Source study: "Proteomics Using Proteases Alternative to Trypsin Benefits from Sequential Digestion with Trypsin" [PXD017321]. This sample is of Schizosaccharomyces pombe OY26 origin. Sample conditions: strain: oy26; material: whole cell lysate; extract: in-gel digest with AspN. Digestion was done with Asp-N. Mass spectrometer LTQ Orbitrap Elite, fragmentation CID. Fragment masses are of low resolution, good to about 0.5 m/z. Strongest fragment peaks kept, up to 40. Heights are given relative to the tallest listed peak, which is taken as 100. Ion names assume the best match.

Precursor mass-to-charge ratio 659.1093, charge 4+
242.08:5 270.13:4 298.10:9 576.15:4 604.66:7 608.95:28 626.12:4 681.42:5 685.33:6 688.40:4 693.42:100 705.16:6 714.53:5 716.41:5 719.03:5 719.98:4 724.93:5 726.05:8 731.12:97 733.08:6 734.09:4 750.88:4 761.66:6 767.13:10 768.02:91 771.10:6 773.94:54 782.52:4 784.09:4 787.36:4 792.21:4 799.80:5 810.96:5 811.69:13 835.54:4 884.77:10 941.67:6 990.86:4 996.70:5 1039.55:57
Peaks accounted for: 996.70 [y8], 990.86 [y17(2+)], 1039.55 [y18(2+) +P], 693.42 [y18(3+)], 731.12 [y19(3+) +I], 298.10 [b3-H2O]
Top candidate: DSIQIPAEVVHLHPTQNLAFIKY (90%)
Mods: none
Formula: C122H189N31O34
Error: +2.6 ppm
Share of listed intensity explained: 44%
Backbone bonds with an ion: 4 of 22
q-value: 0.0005
Source protein: PDZ domain-containing protein C23G3.12c (SPAC23G3.12c, Q9P7S1)
Organism: Schizosaccharomyces pombe
Order taken from the database: D1-Q4, A7-T15, Q16-Y23